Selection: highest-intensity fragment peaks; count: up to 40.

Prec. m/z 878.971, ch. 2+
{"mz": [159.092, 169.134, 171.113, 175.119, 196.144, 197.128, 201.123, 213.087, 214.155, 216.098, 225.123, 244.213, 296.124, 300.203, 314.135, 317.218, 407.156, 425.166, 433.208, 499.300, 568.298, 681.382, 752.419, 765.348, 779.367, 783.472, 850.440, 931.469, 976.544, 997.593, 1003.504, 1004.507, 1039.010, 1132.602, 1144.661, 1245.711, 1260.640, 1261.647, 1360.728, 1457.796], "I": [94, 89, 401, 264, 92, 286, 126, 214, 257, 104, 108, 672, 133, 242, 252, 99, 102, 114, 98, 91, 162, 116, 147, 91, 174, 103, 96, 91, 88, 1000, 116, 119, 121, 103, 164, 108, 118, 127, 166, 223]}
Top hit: AVEPDTFPIDELIAVK
Estimated confidence: probable
Theoretical neutral mass: 1755.9295 Da
Observed mass: 1755.927 Da
Order taken from the database: A1-V2, P8-I13, A14-K16
What each peak is:
ion	m/z
b2	171.113
int PDT-H2O	296.124
int PDT	314.135
y3	317.218
y9++	499.300
int PIDEL	568.298
int PIDELI	681.382
y9	997.593
y10	1144.661
y11	1245.711
y12	1360.728
y13	1457.796

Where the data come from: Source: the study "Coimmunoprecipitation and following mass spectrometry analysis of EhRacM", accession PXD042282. Material from Entamoeba histolytica HM-1:IMSS was analysed. The sample: strain: HM-1:IMSS; material: trophozoites; genotype: empty vector (pEhEx-HA mock); treatment: DSP crosslinking; medium: BIS medium; extract: anti-HA co-immunoprecipitation eluate. Cleavage enzyme: trypsin. Instrument for these spectra: Orbitrap Fusion Lumos.